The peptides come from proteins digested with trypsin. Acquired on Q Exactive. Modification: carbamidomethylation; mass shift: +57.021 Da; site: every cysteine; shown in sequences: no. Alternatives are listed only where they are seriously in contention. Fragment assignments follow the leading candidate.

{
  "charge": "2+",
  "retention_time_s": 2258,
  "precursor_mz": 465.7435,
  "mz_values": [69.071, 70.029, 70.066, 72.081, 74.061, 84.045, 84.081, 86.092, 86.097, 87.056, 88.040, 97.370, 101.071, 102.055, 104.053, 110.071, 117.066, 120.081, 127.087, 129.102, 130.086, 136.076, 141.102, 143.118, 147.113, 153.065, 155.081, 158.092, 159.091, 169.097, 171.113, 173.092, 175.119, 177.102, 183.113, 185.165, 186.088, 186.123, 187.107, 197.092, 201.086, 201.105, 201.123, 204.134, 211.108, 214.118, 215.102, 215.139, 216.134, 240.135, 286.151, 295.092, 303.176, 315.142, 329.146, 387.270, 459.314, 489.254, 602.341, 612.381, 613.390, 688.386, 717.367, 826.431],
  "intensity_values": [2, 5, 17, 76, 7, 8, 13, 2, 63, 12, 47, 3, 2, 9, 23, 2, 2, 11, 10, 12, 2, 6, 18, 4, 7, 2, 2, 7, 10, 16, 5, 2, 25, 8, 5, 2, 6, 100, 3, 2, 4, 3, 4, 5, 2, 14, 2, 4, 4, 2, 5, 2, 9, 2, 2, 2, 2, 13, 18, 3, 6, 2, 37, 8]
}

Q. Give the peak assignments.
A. y1 +R (175.119), y2 +Q (303.176), y3 +W (489.254), y4 +L (602.341), y5 +D (717.367), b2 +NV (214.118), b3 +D (329.146), y1-NH3 (158.092), y2-NH3 (286.151), b2-NH3 (197.092), a1 (87.056), a2 (186.123), VD-CO internal (187.107), VD internal (215.102), WQ internal (315.142), imm V (72.081), imm Q-NH3 (84.045), imm L/I (86.097), imm D (88.040), imm Q (101.071), imm W (159.091)

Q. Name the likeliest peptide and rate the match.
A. NVDLWQR
Confidence: 99%

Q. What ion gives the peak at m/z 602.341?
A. Peak at m/z 602.341, assigned y4: the last 4 residues (LWQR), charge 1+.

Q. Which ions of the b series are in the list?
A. b2 and b3.

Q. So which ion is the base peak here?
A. Ion: a2. m/z: 186.123. Corresponds to the first 2 residues (NV), charge 1+, minus CO.